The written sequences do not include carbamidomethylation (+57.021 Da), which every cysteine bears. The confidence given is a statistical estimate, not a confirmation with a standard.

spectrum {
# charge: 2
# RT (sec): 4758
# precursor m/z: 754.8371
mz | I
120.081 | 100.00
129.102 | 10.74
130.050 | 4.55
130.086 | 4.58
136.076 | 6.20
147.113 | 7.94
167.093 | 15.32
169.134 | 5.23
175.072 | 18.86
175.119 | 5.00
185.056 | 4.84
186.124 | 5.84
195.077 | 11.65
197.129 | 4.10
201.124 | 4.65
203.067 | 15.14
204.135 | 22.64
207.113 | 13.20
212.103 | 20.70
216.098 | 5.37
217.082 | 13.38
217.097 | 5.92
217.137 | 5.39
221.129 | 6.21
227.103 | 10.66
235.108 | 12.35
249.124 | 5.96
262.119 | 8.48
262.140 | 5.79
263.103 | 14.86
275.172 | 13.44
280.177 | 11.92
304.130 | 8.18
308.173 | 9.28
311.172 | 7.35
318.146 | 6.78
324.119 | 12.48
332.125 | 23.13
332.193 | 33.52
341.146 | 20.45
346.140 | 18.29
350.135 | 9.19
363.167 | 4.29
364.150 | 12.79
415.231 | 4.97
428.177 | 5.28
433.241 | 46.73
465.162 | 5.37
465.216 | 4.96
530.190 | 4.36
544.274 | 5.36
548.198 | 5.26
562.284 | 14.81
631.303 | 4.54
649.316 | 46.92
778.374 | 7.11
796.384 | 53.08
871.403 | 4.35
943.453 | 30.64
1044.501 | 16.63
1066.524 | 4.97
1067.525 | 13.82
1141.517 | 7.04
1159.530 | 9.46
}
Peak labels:
immonium F: 120.081
y1-H2O: 129.102
y1-NH3: 130.086
y1: 147.113
a2: 175.072
b2-H2O: 185.056
y2-H2O: 186.124
b2: 203.067
y2: 204.135
int SF-CO: 207.113
int N(deam)T: 217.082
int SF-H2O: 217.097
int TF-CO: 221.129
int SF: 235.108
int TF: 249.124
int FN(deam): 263.103
y3: 275.172
b3-H2O: 332.125
y4: 332.193
int FN(deam)T-H2O: 346.140
b3: 350.135
int FN(deam)T: 364.150
y5-H2O: 415.231
y5: 433.241
b4: 465.162
y6-H2O: 544.274
b5-H2O: 548.198
y6: 562.284
y7-H2O: 631.303
y7: 649.316
y8-H2O: 778.374
y8: 796.384
y9: 943.453
y10: 1044.501
y11-H2O: 1141.517
y11: 1159.530
Rank 1: DSFN(deam)TFFSETGAGK
ID confidence: near certain, 98%
Mods: deamidation on N4
Elemental formula: C67H93N15O25
Theoretical neutral mass: 1507.6467 Da
Cleavages seen: 12 of 13
Residues the ladder does not order: D1-S2

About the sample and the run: Source species: Homo sapiens. Recorded for this sample: clinical group: histologically normal; time: fetal; material: brain; extract: basic reversed-phase peptide fractionation; method: basic reversed-phase fractionation, LTQ Orbitrap Elite; fraction: 09. Fragmentation was done with HCD.